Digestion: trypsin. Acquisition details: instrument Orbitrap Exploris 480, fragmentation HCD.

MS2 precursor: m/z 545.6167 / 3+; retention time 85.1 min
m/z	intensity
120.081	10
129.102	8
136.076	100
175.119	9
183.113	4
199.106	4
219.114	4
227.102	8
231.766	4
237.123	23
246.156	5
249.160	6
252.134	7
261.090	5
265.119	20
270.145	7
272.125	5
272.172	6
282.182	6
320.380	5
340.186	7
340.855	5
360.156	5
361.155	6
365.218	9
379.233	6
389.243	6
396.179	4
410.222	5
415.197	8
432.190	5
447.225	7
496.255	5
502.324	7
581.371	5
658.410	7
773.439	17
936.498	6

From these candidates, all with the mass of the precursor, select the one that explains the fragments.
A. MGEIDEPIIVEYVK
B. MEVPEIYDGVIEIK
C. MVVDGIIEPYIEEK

Result: B, MEVPEIYDGVIEIK. The number of matched b and y ions is 0 for A, 7 for B and 0 for C.

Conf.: near certain, 99%
Fragment annotation:
- Y immonium, 136.076
- y7, 773.439
- internal-PE, 227.102
- y1-18, 129.102
- y6, 658.410
- y4, 502.324
- internal-PEI, 340.186
- y3, 389.243
- y8, 936.498
- b3, 360.156
- internal-DGV, 272.125
- b2, 261.090
- internal-PE-28, 199.106